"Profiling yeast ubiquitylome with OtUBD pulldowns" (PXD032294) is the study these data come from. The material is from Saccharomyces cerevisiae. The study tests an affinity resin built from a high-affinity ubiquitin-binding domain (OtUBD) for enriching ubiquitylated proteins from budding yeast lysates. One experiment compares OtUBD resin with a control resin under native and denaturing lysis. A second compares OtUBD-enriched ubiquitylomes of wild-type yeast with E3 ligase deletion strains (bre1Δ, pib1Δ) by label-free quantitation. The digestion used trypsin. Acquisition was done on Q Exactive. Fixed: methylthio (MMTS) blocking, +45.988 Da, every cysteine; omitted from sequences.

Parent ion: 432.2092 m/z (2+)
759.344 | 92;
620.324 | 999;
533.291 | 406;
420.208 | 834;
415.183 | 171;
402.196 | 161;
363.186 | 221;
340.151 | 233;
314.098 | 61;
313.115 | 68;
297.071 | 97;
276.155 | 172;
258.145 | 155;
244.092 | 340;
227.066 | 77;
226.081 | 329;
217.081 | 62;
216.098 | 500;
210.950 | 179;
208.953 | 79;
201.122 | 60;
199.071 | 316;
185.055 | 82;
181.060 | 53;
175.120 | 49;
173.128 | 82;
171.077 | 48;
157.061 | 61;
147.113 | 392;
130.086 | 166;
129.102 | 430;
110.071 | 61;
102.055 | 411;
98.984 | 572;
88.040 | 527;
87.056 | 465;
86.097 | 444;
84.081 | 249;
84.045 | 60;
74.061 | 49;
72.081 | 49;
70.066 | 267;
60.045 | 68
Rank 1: NESLGSEK (prob. 99%)
Molecular formula: C34H58N10O16
Calculated mass: 862.4032 Da
Precursor error: +0.7 ppm
Matched intensity: 74%
Protein match: Oxysterol-binding protein homolog 4 (KES1, P35844)
Fragment matches: 60.045 -> S immonium; 84.045 -> E-18 immonium; 84.081 -> K-17 immonium; 86.097 -> L/I immonium; 87.056 -> a1; 102.055 -> E immonium; 129.102 -> y1-18; 130.086 -> y1-17; 147.113 -> y1; 173.128 -> int. SL-28; 199.071 -> int. ES-18; 201.122 -> int. SL; 216.098 -> a2; 217.081 -> int. ES; 226.081 -> b2-18; 227.066 -> b2-17; 244.092 -> b2; 258.145 -> y2-18; 276.155 -> y2; 313.115 -> b3-18; 314.098 -> b3-17; 363.186 -> y3; 402.196 -> y4-18; 420.208 -> y4; 533.291 -> y5; 620.324 -> y6